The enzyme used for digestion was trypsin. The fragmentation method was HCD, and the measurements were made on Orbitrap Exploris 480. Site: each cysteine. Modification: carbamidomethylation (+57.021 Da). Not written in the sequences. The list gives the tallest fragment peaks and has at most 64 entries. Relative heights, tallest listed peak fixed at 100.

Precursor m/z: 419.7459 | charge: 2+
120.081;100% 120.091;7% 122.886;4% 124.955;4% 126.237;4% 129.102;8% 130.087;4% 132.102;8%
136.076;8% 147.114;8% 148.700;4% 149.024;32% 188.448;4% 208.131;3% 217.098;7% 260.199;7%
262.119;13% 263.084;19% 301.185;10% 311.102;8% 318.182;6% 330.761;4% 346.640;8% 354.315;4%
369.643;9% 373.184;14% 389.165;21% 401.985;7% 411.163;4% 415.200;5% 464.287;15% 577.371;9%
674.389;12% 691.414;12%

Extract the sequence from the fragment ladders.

The precursor appears at m/z 419.7459 with charge 2+; its neutral mass is 837.477 Da.

The y ladder begins at 19.018 (water plus a proton) and is read from the C-terminus:
y1 147.114: +128.096 = K
y2 260.199: +113.085 = L/I
y4 464.287: +204.088 = perhaps F + G (order unknown)
y5 577.371: +113.084 = L/I
y6 691.414: +114.043 = N
Subtract the last y ion from the whole peptide (MH+): 147.07 = F

Combined: FNL<gap 204.088>LK. These steps give only the mass of each gap. Each L may be isoleucine.

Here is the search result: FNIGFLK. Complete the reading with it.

Gap 204.088 -> GF (204.090)
Its calculated mass is 837.475 Da, and the precursor gives 837.477.

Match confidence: 98%
Annotated peaks:
* 147.114 = y1
* 260.199 = y2
* 464.287 = y4
* 577.371 = y5
* 691.414 = y6
* 262.119 = b2
* 129.102 = y1-H2O
* 130.087 = y1-NH3
* 674.389 = y6-NH3
* 415.200 = b4-NH3
* 318.182 = internal-IGF
* 120.081 = imm(F)